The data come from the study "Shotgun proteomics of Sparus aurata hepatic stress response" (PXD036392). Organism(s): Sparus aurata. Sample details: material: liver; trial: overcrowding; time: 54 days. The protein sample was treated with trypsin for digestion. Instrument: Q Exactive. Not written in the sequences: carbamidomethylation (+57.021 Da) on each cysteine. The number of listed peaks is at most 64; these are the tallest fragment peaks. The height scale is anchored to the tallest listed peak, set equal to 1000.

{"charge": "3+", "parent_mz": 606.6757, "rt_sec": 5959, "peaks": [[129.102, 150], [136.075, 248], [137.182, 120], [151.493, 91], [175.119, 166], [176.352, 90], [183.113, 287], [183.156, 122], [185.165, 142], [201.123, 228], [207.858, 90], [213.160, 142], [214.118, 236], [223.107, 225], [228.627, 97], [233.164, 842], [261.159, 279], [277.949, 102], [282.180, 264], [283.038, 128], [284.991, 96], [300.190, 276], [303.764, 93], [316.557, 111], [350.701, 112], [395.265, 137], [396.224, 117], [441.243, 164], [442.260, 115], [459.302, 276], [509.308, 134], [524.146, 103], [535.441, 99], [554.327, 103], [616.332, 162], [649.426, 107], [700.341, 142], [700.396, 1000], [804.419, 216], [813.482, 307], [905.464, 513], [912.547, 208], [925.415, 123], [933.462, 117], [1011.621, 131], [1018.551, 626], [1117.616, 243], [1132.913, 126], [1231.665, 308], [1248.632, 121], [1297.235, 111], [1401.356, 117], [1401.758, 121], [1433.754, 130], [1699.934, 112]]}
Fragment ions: 233.16 = a(2)+, 1018.55 = y(9)+, 905.46 = y(8)+, 1231.67 = y(11)+, 261.16 = b(2)+, 459.30 = y(4)+, 1117.62 = y(10)+, 214.12 = int VGG, 804.42 = y(7)+, 616.33 = y(11)++, 129.10 = y(1)-H2O+, 1401.76 = y(13)+
Match: LFVGGLNVLTTEDGVRK
How sure: confident
Chemical formula: C81H136N22O25
Calculated monoisotopic mass: 1817.0047 Da
Intensity explained: 36%
Backbone bonds with an ion: 8 of 16
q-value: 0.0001
Measured neutral mass: 1817.005 Da